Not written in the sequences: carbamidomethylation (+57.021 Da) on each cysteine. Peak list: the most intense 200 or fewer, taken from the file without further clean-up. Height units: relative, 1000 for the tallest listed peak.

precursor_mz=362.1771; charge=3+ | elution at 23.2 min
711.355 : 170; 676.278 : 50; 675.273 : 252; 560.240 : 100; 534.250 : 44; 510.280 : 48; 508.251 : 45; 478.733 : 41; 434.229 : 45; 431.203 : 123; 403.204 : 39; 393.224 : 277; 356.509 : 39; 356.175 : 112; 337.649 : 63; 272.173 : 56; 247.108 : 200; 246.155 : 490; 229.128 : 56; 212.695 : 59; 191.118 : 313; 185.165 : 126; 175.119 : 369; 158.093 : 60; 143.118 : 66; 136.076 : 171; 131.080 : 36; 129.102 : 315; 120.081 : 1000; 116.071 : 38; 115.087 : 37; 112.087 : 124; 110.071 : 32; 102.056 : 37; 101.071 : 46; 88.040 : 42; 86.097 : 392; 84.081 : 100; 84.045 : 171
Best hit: QYREDFAR (99%)
Mods: none | Formula: C47H69N15O15 | Monoisotopic mass: 1083.5098 Da | Mass error: -0.3 ppm | Matched intensity: 62% | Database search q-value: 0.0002 | Observed mass: 1083.509 Da | Order not fixed by the main ion series: Y2-E4
Interpreted peaks: 84.045 -> Imm-E-H2O | 88.040 -> Imm-D | 101.071 -> a1 | 102.056 -> Imm-E | 112.087 -> Imm-R-NH3 | 120.081 -> Imm-F | 136.076 -> Imm-Y | 158.093 -> y1-NH3 | 175.119 -> y1 | 229.128 -> y2-NH3 | 246.155 -> y2 | 337.649 -> b5-H2O++ | 356.175 -> prec-H2O+++ | 356.509 -> prec-H2O+++ 13C | 393.224 -> y3 | 431.203 -> b3-NH3 | 478.733 -> y7++ | 508.251 -> y4 | 675.273 -> b5-NH3 | 676.278 -> b5-NH3 13C

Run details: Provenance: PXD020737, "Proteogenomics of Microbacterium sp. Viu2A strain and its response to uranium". organism=Microbacterium sp. Proteins were cut into peptides with trypsin. Source instrument: Q Exactive HF.